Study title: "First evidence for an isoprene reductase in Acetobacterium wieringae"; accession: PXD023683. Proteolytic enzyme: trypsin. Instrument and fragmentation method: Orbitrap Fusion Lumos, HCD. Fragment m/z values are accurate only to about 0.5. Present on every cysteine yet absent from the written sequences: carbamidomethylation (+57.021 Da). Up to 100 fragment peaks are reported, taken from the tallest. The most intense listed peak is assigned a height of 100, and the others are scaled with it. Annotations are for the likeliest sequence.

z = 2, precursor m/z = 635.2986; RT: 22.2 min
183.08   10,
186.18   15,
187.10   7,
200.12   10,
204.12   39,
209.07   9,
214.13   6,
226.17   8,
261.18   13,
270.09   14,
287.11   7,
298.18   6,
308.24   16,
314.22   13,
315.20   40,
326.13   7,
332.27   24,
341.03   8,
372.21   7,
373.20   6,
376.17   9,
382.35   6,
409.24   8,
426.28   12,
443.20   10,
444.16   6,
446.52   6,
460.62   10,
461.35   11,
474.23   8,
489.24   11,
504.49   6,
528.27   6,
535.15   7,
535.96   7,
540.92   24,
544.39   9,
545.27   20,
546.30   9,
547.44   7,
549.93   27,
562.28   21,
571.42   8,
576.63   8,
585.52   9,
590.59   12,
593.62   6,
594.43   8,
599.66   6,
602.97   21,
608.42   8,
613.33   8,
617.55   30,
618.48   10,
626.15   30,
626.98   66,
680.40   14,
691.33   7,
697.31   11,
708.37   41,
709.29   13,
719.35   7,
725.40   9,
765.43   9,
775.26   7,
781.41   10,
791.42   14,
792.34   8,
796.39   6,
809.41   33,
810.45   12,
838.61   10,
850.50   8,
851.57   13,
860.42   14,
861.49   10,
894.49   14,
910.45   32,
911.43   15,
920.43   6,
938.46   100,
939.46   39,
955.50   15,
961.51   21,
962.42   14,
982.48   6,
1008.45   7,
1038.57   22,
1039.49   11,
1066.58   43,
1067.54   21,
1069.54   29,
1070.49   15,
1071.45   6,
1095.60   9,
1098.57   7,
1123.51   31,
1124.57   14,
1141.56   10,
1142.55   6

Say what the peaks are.
y2 +GK (204.12), y3 +Q (332.27), y4 +E (461.35), y5 +T (562.28), y6 +Y (725.40), y7 +A (796.39), b2 +GR (214.13), b4 +EM (474.23), b5 +A (545.27), b6 +Y (708.37), b7 +T (809.41), b8 +E (938.46), b9 +Q (1066.58), b10 +G (1123.51), y3-H2O (314.22), b3-NH3 (326.13), b5-NH3 (528.27), b6-NH3 (691.33), b7-H2O (791.42), b8-H2O (920.43), a3 (315.20), a6 (680.40), a7 (781.41), a2 or y2-H2O (186.18), y8-NH3 or a8 (910.45), b5 isotope (546.30), b6 isotope (709.29), b7 isotope (810.45), b8 isotope (939.46), b9 isotope (1067.54), b10 isotope (1124.57)

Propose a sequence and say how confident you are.
1) GREMAYTEQGK (prob. 0.99)